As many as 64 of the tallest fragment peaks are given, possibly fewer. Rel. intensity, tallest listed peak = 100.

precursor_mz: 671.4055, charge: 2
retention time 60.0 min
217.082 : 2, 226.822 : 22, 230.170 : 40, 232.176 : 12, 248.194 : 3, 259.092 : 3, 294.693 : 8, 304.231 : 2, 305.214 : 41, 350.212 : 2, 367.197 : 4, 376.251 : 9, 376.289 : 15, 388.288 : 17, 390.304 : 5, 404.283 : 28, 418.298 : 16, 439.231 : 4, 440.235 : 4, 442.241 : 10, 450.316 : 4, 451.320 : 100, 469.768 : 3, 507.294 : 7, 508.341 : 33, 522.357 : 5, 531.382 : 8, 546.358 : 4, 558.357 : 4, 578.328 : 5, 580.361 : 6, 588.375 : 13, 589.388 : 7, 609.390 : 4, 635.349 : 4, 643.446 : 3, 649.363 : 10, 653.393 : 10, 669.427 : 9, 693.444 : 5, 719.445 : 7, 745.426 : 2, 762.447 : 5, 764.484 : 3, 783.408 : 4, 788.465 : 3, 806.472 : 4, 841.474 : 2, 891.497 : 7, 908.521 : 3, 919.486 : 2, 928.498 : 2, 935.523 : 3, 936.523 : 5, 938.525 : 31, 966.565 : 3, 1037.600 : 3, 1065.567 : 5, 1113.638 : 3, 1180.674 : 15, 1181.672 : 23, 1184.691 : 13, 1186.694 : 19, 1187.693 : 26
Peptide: [TMTpro]-AMAALEK[TMTpro] [firm]
Modifications: a TMTpro tag on the N-terminus and a TMTpro tag on K7
Molecular formula: C47[13C]14H106N10[15N]4O16S
Monoisotopic mass: 1340.7983 Da
Mass error: -1.4 ppm
Intensity explained: 29%
Cleavages seen: 6 of 6
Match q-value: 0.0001
Protein: TonB-like protein (Bd0180, Q6MRB1)
Position in protein: 143-149
Measured neutral mass: 1340.796 Da
Peak identities:
217.082 : 2 [none], 226.822 : 22 [none], 230.170 : 40 [none], 232.176 : 12 [none], 248.194 : 3 [none], 259.092 : 3 [none], 294.693 : 8 [none], 304.231 : 2 [none], 305.214 : 41 [intact tag], 350.212 : 2 [none], 367.197 : 4 [none], 376.251 : 9 [b1], 376.289 : 15 [none], 388.288 : 17 [none], 390.304 : 5 [none], 404.283 : 28 [none], 418.298 : 16 [none], 439.231 : 4 [none], 440.235 : 4 [none], 442.241 : 10 [none], 450.316 : 4 [none], 451.320 : 100 [y1], 469.768 : 3 [none], 507.294 : 7 [b2], 508.341 : 33 [none], 522.357 : 5 [none], 531.382 : 8 [none], 546.358 : 4 [none], 558.357 : 4 [none], 578.328 : 5 [b3], 580.361 : 6 [y2], 588.375 : 13 [none], 589.388 : 7 [none], 609.390 : 4 [none], 635.349 : 4 [none], 643.446 : 3 [none], 649.363 : 10 [b4], 653.393 : 10 [none], 669.427 : 9 [none], 693.444 : 5 [y3], 719.445 : 7 [none], 745.426 : 2 [none], 762.447 : 5 [b5], 764.484 : 3 [y4], 783.408 : 4 [none], 788.465 : 3 [none], 806.472 : 4 [none], 841.474 : 2 [none], 891.497 : 7 [b6], 908.521 : 3 [none], 919.486 : 2 [none], 928.498 : 2 [none], 935.523 : 3 [none], 936.523 : 5 [none], 938.525 : 31 [none], 966.565 : 3 [y6], 1037.600 : 3 [none], 1065.567 : 5 [none], 1113.638 : 3 [none], 1180.674 : 15 [none], 1181.672 : 23 [none], 1184.691 : 13 [none], 1186.694 : 19 [none], 1187.693 : 26 [none]
Further peaks fit a co-eluting peptide: [TMTpro]-VPGDFAK[TMTpro], 2+, precursor 671.41. Ions: y2 522.357, b3 558.357, y3 669.427, y5 841.474, y6 938.525

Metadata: The origin of the sample is Bdellovibrio bacteriovorus HD100. Conditions of this sample: strain: HD100 and K-12 MG1655; material: cell pellet; genotype: wild type; medium: Ca/HEPES buffer. Peptides were produced with trypsin as the protease. Measurements were performed with Orbitrap Fusion Lumos as the instrument.